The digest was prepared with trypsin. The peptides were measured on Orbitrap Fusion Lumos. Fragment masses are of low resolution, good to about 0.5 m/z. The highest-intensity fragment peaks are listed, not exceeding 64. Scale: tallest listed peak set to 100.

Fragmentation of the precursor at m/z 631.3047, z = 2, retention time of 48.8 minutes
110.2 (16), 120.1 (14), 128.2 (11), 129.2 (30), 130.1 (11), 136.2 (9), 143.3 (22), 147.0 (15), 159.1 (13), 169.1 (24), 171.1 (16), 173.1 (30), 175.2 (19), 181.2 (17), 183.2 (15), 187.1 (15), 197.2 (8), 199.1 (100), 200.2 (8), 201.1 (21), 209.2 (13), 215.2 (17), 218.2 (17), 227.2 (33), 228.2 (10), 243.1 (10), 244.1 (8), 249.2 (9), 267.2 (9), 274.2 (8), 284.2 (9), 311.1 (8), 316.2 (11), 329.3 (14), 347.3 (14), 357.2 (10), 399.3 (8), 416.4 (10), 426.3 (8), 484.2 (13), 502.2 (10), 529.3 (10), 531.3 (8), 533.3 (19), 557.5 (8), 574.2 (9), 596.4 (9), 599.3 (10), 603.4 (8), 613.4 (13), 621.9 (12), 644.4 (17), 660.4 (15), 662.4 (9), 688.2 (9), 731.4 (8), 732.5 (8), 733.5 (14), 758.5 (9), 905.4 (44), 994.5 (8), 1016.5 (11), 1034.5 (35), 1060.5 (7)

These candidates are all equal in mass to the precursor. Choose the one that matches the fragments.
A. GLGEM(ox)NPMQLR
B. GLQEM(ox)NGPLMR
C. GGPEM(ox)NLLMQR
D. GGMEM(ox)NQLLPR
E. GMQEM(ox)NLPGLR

Selected: A, GLGEM(ox)NPMQLR.

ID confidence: 0.85
Could also be: GLGEMNPM(ox)QLR (0.10)
Annotated peaks, assuming the first:
905.4 y7
1034.5 y8
175.2 y1
644.4 y5
171.1 b2
329.3 a4
1016.5 y8-H2O
529.3 y4-H2O
416.4 y3
357.2 b4
758.5 y6
399.3 y3-NH3